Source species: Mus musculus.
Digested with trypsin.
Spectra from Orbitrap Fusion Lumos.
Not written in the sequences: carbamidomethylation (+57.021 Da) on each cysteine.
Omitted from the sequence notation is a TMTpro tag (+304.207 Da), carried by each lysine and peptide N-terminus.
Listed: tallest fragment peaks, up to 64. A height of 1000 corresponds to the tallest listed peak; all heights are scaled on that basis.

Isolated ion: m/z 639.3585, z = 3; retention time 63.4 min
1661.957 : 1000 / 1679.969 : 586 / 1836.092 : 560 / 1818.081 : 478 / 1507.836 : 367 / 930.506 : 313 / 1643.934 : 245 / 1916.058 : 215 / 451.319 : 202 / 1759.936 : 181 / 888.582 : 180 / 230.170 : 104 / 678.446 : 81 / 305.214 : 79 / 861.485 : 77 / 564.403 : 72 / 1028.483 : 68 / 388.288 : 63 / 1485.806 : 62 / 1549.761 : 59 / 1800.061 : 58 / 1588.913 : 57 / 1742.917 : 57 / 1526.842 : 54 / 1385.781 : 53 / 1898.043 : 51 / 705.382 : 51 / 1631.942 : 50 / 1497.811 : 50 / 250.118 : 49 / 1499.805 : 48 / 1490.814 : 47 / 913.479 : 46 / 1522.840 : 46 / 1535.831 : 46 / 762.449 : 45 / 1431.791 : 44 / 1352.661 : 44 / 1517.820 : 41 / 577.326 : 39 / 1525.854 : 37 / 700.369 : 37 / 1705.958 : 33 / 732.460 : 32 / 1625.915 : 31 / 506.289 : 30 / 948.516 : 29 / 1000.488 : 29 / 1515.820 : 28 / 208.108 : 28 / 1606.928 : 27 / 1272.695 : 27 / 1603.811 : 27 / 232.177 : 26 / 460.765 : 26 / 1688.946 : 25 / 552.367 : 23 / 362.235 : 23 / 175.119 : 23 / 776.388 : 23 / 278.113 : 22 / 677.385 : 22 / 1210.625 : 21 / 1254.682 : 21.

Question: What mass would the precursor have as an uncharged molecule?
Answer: Evaluating 3 × (m/z − 1.00728) gives 1915.054 Da.

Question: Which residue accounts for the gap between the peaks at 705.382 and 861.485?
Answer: The separation is 156.103, consistent with arginine (R) at residue mass 156.101.

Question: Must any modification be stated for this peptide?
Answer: Yes. Modification(s): phosphorylation on S7.

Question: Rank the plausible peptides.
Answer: GSGAQRS[+79.9663]PLNLK (0.99)

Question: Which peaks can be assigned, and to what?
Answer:
mz,ion
451.32,y1
564.40,y2
678.45,y3
888.58,y5
362.24,b1
506.29,b3
577.33,b4
705.38,b5
861.49,b6
1028.48,b7
1352.66,b10
930.51,b7-H3PO4
1254.68,b10-H3PO4
677.39,a5
1000.49,a7
1916.06,p
305.21,whole tag

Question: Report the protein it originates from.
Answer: Transforming acidic coiled-coil-containing protein 1 (Tacc1, Q6Y685), residues 278 to 289.

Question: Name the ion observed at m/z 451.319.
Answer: m/z 451.319 corresponds to y1, i.e. the last residue (K), charge 1+.

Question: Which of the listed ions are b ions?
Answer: b1, b3, b4, b5, b6, b7 and b10.